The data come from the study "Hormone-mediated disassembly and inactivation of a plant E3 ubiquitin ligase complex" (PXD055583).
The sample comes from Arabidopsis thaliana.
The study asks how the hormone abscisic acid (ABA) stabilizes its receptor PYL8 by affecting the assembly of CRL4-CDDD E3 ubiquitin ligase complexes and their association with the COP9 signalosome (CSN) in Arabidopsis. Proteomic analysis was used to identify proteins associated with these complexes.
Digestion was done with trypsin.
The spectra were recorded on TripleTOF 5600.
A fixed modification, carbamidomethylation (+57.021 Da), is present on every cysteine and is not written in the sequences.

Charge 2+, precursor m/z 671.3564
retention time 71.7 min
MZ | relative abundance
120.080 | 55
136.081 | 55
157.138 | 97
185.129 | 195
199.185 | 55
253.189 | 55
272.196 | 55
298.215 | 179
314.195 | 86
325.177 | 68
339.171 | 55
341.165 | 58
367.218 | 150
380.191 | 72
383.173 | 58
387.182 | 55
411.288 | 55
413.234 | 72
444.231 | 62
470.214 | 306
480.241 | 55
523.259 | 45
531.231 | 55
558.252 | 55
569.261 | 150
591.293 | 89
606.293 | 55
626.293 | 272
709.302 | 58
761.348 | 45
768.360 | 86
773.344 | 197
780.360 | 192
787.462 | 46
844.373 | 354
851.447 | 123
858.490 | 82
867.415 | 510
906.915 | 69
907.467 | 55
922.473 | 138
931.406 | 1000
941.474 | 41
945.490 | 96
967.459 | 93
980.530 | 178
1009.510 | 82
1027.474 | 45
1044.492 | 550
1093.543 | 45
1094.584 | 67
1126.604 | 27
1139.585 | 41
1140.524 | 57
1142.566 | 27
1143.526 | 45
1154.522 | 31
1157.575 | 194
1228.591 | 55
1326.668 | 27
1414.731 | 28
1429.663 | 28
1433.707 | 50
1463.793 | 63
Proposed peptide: LALLSAM[Oxidation]GVCYK
Probability correct: 99%
Backbone bonds with an ion: 7 of 11 | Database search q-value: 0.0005 | Observed mass: 1340.698 Da | Order not shown by the fragments: L1-A2, G8-V9, C10-K12
Assignments:
470.21,y3
626.29,y5
773.34,y6
844.37,y7
931.41,y8
1044.49,y9
1157.58,y10
185.13,b2
298.22,b3
1027.47,y9-NH3
606.29,y11-NH3++